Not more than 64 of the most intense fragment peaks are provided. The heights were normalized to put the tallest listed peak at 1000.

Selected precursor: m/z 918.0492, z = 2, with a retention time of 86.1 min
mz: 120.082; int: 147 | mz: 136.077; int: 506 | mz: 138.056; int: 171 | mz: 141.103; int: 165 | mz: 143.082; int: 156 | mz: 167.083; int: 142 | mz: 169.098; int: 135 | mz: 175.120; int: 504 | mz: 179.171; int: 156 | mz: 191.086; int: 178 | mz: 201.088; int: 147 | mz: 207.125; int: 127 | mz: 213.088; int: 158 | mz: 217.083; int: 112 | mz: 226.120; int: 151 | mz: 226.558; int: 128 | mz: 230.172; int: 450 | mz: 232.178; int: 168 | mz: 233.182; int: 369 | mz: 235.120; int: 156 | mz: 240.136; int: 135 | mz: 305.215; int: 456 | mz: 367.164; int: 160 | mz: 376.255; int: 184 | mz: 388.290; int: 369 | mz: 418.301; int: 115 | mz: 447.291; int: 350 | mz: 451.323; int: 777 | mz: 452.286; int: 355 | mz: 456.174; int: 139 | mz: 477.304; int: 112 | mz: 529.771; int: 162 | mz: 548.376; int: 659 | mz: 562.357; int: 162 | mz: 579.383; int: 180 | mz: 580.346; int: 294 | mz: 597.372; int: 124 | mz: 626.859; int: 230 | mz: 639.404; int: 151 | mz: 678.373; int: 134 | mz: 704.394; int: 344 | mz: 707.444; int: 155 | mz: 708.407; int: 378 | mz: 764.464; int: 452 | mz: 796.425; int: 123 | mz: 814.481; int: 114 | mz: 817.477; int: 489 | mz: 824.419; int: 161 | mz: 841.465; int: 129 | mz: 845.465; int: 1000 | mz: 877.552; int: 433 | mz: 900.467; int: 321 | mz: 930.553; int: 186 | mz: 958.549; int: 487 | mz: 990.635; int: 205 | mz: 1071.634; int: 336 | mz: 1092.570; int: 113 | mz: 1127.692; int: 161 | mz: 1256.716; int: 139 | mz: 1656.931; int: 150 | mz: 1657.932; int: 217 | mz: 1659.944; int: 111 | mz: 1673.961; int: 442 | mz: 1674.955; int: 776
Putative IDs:
  (+304.21)-FQQHILGQQK(+304.21) (near certain)
Mods: a TMTpro tag on the N-terminus and a TMTpro tag on K10; Monoisotopic mass: 1834.0710 Da; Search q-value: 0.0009; Source protein: Serine/threonine-protein kinase TAO2 (Taok2, Q6ZQ29); Taxon: Mus musculus; Order not fixed by the main ion series: none
Labelled peaks: 845.47 = b4, 451.32 = y1, 958.55 = b5, 305.22 = intact tag, 764.46 = y4, 877.55 = y5, 708.41 = b3, 452.29 = b1, 1071.63 = b6, 580.35 = b2, 990.64 = y6, 930.55 = a5, 579.38 = y2, 562.36 = y2-17, 1127.69 = y7, 707.44 = y3, 120.08 = imm(F), 1256.72 = b8

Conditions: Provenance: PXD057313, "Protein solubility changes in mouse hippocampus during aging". The material is from Mus musculus. Experimental condition: run type: fraction series; material: hippocampus; fraction: 14. The protease here was trypsin. Data were collected with HCD fragmentation on Orbitrap Exploris 480.